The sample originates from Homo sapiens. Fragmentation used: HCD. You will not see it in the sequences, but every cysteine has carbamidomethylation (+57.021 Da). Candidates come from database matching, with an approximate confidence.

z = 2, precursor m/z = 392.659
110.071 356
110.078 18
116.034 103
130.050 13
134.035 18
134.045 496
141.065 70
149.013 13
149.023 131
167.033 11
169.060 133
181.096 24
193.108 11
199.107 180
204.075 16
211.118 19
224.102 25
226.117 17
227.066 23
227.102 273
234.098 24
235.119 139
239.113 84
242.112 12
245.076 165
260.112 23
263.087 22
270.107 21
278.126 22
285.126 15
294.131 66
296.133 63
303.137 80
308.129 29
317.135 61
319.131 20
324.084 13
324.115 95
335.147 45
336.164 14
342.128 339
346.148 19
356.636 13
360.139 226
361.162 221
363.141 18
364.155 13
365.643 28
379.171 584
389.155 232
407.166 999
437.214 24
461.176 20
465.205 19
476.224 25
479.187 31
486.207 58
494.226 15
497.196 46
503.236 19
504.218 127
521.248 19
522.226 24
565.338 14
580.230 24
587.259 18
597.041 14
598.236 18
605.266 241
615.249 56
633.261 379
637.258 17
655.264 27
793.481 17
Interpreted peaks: 110.071 is imm(H); 116.034 is y1-H2O; 134.045 is y1; 169.060 is b2-H2O; 199.107 is internal PE-CO; 211.118 is internal TH-CO; 227.102 is internal PE; 235.119 is internal HP; 239.113 is internal TH; 245.076 is y2-H2O; 263.087 is y2; 270.107 is b3-H2O; 278.126 is internal GTH-H2O; 296.133 is internal GTH; 317.135 is b6-H2O++; 319.131 is y6-H2O++; 336.164 is internal THP; 342.128 is y3-H2O; 360.139 is y3; 407.166 is b4-H2O; 465.205 is internal THPE; 479.187 is y4-H2O; 497.196 is y4; 504.218 is b5-H2O; 522.226 is b5; 580.230 is y5-H2O; 598.236 is y5; 633.261 is b6-H2O; 637.258 is y6-H2O; 655.264 is y6
Putative IDs: {"EGTHPED": "almost certain"}
Modifications: none
Molecular formula: C31H45N9O15
Theoretical neutral mass: 783.3035 Da
Bond coverage: 6 of 6
Protein match: T-complex protein 10A homolog 1 (TCP10L, Q8TDR4)
Protein positions: 13-19
Precursor neutral mass: 783.303 Da
Order taken from the database: none